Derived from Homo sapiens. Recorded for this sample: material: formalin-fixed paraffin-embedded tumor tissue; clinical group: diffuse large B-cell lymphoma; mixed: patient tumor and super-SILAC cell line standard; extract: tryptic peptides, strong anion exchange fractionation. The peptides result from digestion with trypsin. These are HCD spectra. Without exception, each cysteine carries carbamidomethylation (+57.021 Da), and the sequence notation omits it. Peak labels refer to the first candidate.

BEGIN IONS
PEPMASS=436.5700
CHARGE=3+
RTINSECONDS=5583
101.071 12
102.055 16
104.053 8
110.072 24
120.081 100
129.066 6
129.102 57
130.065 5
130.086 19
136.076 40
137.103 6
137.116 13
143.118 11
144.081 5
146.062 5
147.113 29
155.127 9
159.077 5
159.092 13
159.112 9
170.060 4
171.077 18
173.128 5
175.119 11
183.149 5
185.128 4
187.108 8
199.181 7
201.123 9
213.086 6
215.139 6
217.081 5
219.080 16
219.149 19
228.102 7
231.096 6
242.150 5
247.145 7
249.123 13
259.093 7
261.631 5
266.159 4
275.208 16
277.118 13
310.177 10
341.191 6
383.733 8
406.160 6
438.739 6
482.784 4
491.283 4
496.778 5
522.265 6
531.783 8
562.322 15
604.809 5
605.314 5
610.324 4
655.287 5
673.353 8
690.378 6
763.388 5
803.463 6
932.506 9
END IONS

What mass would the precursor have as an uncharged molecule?
The value is 1306.688 Da, the product of (m/z − 1.00728) and 3.

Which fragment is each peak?
147.113 → y1
275.208 → y2
491.283 → y4
562.322 → y5
690.378 → y6
803.463 → y7
932.506 → y8
604.809 → y10^2
247.145 → b2
129.102 → y1-18
130.086 → y1-17
187.108 → y3-17^2
673.353 → y6-17
219.149 → a2
406.160 → internal FEE
101.071 → immonium Q
102.055 → immonium E
120.081 → immonium F
605.314 → y10^2 iso1

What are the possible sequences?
{"VFEELQATDKK": "90%"}

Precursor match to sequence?
Calculated m/z 436.5662 implies an error of +8.6 ppm.

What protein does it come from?
Nuclear pore complex protein Nup107 (NUP107, P57740), residues 492 to 502.

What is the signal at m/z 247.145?
The peak at m/z 247.145 comes from b2, that is, the first 2 residues (VF), charge 1+.

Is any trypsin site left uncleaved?
Total missed: 1 (after K10).